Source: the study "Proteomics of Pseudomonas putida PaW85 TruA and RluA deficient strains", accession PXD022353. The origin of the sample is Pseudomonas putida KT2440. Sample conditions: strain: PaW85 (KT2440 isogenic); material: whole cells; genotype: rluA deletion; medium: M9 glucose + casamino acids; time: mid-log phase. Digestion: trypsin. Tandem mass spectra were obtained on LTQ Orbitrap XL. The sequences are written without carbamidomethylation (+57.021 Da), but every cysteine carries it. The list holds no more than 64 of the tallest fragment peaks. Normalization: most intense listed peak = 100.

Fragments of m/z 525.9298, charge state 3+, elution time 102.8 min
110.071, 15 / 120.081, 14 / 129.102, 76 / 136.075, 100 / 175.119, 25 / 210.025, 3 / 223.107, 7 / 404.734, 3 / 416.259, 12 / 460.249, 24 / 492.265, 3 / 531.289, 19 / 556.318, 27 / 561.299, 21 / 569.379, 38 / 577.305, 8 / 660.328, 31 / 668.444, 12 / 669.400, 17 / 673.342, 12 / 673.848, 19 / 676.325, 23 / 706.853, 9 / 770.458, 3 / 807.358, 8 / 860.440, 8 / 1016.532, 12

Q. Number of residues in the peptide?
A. 14 residues.

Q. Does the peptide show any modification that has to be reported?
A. No, none to report.

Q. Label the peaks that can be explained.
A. 175.12 is y1 +R | 416.26 is y3 +LQ | 531.29 is y4 +D | 660.33 is y5 +E | 860.44 is y7 +SI | 1016.53 is y9 +GV | 577.31 is y10^2+ +H | 706.85 is y13^2+ +STA | 223.11 is a2 | 110.07 is immonium H | 136.08 is immonium Y

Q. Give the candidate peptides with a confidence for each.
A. YSTAHGVSIEDLQR [confident, 99%]